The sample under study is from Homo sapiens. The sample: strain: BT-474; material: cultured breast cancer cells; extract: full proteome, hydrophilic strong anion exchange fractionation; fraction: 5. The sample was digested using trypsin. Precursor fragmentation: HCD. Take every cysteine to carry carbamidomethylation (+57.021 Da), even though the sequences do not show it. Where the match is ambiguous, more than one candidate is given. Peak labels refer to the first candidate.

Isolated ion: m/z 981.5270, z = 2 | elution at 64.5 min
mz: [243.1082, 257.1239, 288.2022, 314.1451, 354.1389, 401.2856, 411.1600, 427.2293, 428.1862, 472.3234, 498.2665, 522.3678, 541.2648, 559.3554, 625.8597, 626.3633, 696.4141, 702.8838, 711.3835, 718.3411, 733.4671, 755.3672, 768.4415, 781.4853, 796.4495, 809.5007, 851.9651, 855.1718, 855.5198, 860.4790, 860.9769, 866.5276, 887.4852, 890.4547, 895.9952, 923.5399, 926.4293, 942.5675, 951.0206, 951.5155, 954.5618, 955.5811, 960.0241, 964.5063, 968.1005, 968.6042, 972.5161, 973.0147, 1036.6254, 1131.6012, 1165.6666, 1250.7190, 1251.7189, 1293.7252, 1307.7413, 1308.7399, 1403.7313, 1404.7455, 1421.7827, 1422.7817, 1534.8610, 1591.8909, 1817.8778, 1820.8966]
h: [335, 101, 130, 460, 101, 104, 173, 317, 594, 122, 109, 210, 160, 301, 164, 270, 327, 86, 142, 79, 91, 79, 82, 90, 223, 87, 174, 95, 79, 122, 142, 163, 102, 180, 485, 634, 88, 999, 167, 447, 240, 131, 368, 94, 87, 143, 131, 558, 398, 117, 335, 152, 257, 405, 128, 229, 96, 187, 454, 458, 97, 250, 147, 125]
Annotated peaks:
288.2022: y2
401.2856: y3
472.3234: y4
559.3554: y5
696.4141: y6
809.5007: y7
866.5276: y8
923.5399: y9
1036.6254: y10
1165.6666: y11
1293.7252: y12
1421.7827: y13
1534.8610: y14
1591.8909: y15
796.4495: y15^2
860.4790: y16^2
895.9952: y17^2
243.1082: b2
428.1862: b4
926.4293: b8
1404.7455: y13-NH3
702.8838: y13-NH3^2
851.9651: y16-NH3^2
887.4852: y17-NH3^2
354.1389: b3-NH3
411.1600: b4-NH3
972.5161: precursor-H2O^2
973.0147: precursor-NH3^2
257.1239: QQ internal
427.2293: QGLQ internal
860.9769: y16^2 iso1
1422.7817: y13 iso1
Top hit: (carb)-QAQGLQQELGGLHSALLR (confidence 99%)
Modifications: carbamylation on the N-terminus
Formula: C83H140N28O27
Theoretical neutral mass: 1961.0443 Da
Precursor error: -2.5 ppm
Protein match: Integrator complex subunit 2 (INTS2, Q9H0H0)
Residues: 695-712
Organism: Homo sapiens
Order not shown by the fragments: L17-R18